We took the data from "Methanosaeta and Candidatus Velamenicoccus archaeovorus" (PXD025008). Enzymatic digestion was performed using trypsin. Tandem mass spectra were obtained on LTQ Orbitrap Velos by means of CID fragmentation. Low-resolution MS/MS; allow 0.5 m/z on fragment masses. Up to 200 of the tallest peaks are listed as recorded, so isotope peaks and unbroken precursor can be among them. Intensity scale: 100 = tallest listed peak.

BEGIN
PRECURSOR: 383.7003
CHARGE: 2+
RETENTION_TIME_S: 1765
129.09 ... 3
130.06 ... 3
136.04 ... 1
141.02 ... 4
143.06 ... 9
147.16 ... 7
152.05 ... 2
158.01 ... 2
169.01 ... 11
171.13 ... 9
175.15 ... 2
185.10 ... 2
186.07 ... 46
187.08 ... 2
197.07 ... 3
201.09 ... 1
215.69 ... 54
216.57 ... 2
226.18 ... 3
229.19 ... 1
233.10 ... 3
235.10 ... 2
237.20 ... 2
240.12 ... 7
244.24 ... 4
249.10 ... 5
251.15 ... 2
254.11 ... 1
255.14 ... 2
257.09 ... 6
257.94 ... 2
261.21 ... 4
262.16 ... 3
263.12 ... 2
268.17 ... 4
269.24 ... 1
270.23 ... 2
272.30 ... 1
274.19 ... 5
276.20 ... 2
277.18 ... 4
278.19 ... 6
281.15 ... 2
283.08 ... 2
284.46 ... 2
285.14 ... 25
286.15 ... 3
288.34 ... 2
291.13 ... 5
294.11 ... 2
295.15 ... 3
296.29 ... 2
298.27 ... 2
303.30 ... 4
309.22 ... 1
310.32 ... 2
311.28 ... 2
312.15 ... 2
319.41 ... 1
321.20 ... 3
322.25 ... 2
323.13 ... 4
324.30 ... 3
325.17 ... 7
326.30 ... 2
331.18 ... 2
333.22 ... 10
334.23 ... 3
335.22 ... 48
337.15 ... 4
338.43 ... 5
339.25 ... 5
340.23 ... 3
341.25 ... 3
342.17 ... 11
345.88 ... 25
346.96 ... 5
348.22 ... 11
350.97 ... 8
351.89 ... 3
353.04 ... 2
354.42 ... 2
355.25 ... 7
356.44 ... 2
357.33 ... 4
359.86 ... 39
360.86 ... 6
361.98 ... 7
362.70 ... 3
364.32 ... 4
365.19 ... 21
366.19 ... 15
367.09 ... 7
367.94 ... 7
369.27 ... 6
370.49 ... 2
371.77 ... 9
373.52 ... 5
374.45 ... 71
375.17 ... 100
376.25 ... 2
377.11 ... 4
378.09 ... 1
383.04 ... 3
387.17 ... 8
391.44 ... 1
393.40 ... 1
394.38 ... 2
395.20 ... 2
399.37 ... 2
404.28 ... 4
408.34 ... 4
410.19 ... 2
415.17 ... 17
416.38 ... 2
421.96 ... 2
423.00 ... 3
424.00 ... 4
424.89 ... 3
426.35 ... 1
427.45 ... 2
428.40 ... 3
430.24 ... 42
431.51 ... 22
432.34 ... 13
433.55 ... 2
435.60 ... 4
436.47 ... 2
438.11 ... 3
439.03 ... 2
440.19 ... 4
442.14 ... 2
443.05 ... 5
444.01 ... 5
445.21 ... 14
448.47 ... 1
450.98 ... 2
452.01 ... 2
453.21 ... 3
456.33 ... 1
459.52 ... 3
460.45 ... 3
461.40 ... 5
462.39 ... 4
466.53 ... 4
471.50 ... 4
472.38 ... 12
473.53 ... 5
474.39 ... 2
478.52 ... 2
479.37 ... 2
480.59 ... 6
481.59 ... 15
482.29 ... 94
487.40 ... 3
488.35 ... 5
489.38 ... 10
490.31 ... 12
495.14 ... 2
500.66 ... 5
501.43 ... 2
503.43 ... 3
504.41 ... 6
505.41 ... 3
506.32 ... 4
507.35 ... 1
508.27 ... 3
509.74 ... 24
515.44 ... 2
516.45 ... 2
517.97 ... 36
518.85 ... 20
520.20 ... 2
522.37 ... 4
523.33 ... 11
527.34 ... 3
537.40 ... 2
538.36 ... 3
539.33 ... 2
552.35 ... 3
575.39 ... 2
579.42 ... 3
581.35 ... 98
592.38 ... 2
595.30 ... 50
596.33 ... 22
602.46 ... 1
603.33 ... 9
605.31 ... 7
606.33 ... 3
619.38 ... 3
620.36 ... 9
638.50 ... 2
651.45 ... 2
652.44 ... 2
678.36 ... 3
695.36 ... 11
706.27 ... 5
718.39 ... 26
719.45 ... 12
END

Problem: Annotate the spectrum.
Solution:
ion	m/z
y1+	147.16
y2+	278.19
y3+	335.22
y4+	482.29
y5+	581.35
y6+	695.36
y6++	348.22
b2+	186.07
b3+	285.14
b5+	489.38
b6+	620.36
b2-NH3+	169.01
b3-NH3+	268.17
b4-NH3+	415.17
b6-NH3+	603.33
parent-H2O++	375.17

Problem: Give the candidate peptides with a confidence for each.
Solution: ANVFGMK [very strong]